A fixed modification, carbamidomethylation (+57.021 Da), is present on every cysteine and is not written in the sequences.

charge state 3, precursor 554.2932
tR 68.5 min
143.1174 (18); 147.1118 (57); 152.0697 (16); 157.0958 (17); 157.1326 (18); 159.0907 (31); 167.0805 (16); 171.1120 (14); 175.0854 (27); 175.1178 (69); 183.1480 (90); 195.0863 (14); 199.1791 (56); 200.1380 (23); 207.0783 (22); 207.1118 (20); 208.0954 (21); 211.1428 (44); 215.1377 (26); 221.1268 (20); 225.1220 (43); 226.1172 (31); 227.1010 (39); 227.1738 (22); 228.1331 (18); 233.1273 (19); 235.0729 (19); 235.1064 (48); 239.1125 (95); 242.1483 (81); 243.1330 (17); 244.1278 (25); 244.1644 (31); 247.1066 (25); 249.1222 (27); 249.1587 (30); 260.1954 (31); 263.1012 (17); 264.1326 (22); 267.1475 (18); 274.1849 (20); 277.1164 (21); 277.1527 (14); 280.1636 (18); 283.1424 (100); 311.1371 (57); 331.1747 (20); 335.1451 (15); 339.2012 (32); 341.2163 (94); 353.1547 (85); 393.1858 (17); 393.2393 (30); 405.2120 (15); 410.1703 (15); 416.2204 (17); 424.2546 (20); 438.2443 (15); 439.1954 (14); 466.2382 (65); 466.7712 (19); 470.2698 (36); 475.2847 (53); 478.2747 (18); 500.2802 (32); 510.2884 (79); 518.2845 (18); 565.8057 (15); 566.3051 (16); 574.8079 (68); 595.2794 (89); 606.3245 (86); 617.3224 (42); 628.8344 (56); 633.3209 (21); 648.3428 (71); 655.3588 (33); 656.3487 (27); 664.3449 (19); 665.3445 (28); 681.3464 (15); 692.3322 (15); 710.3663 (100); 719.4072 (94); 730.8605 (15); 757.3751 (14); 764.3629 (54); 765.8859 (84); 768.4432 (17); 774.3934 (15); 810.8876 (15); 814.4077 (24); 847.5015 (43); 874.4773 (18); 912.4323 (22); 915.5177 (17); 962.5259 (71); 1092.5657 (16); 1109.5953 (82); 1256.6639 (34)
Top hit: LQYFFDKLMTNLK
Conf.: 99%
Formula: C79H121N17O20S
Monoisotopic mass: 1659.8695 Da
Intensity explained: 29%
Cleavages seen: 11 of 12
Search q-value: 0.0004
Observed mass: 1659.858 Da
Explained peaks:
m/z 147.1118: y1
m/z 225.1220: b2-NH3
m/z 242.1483: b2
m/z 260.1954: y2
m/z 405.2120: b3
m/z 410.1703: internal-FFD
m/z 424.2546: y7^2+
m/z 439.1954: internal-QYF
m/z 475.2847: y4
m/z 606.3245: y5
m/z 628.8344: y10^2+
m/z 692.3322: b11-H2O^2+
m/z 710.3663: y11^2+
m/z 719.4072: y6
m/z 765.8859: y12-NH3^2+
m/z 774.3934: y12^2+
m/z 847.5015: y7
m/z 962.5259: y8
m/z 1092.5657: y9-NH3
m/z 1109.5953: y9
m/z 1256.6639: y10

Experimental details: Proteins were subjected to digestion with trypsin. Data were collected with HCD fragmentation on Orbitrap Fusion Lumos.